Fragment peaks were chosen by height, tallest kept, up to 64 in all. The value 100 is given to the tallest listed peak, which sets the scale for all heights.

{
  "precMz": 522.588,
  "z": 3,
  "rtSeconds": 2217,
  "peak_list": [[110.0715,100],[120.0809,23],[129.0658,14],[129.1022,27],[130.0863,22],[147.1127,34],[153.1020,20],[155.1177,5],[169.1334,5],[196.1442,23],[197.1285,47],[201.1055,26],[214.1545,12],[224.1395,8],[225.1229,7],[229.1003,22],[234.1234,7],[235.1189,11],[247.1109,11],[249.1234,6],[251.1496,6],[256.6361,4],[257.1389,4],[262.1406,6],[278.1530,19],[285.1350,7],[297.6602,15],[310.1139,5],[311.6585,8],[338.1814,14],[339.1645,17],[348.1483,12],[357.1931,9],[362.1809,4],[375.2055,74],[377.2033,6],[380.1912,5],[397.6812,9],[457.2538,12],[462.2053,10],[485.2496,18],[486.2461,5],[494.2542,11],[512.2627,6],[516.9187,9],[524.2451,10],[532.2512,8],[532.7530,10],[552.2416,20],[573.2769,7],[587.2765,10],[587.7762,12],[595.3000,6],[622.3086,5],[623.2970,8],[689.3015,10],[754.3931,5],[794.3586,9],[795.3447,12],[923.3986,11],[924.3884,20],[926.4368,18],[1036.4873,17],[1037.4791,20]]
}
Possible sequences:
* QINFHGDELHPMK	0.99
Mods: none
Theoretical neutral mass: 1564.7456 Da
Explained intensity: 74%
Cleavages seen: 7 of 12
Source protein: Probable imidazolonepropionase (AMDHD1, Q96NU7)
Residues: 256-268
Neutral mass: 1564.742 Da
Residues the ladder does not order: Q1-F4, G6-D7, E8-L9
Peak identities: [(147.1127, "y1"), (278.1530, "y2"), (375.2055, "y3"), (512.2627, "y4"), (256.6361, "y4++"), (754.3931, "y6"), (926.4368, "y8"), (532.2512, "y9++"), (129.1022, "y1-H2O"), (130.0863, "y1-NH3"), (357.1931, "y3-H2O"), (494.2542, "y4-H2O"), (224.1395, "b2-H2O"), (225.1229, "b2-NH3"), (338.1814, "b3-H2O"), (339.1645, "b3-NH3"), (485.2496, "b4-H2O"), (622.3086, "b5-H2O"), (623.2970, "b5-NH3"), (311.6585, "b5-H2O++"), (794.3586, "b7-H2O"), (795.3447, "b7-NH3"), (397.6812, "b7-H2O++"), (923.3986, "b8-H2O"), (924.3884, "b8-NH3"), (462.2053, "b8-H2O++"), (1036.4873, "b9-H2O"), (1037.4791, "b9-NH3"), (587.2765, "b10-H2O++"), (214.1545, "a2"), (516.9187, "precursor-NH3+++"), (201.1055, "internal PM-CO"), (229.1003, "internal PM"), (235.1189, "internal HP"), (251.1496, "internal LH"), (257.1389, "internal FH-CO"), (285.1350, "internal FH"), (310.1139, "internal HGD"), (362.1809, "internal ELH-H2O"), (380.1912, "internal ELH"), (110.0715, "immonium H"), (120.0809, "immonium F"), (532.7530, "y9++ M+1"), (587.7762, "b10-H2O++ M+1")]

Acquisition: Species sampled: Homo sapiens. Fragment ions were generated by HCD.